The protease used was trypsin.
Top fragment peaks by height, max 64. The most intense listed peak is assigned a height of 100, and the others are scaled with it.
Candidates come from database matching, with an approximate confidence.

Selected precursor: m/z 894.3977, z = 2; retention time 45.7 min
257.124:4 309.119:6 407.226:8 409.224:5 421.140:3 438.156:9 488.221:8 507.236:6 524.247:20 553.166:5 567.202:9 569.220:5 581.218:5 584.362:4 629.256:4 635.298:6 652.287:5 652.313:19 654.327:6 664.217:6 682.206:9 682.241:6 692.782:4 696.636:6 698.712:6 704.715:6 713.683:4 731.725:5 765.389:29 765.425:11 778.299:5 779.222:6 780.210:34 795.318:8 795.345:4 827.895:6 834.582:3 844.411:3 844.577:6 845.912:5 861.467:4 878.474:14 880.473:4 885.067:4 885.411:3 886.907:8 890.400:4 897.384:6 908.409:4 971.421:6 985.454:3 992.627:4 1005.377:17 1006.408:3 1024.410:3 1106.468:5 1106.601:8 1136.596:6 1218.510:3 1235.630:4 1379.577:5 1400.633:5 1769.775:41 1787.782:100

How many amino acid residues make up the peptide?
14 residues long.

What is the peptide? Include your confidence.
  QQS[Phospho]EEDLLLQDFSR 99%

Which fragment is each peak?
257.124: b2 | 409.224: y3 | 524.247: y4 | 553.166: b4 | 652.313: y5 | 682.206: b5 | 765.389: y6 | 779.222: b6-H2O | 780.210: b6-NH3 | 878.474: y7 | 1235.630: y10 | 1379.577: b11 | 1787.782: precursor

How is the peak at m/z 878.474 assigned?
Ion: y7. m/z: 878.474. Corresponds to the last 7 residues (LLQDFSR), charge 1+.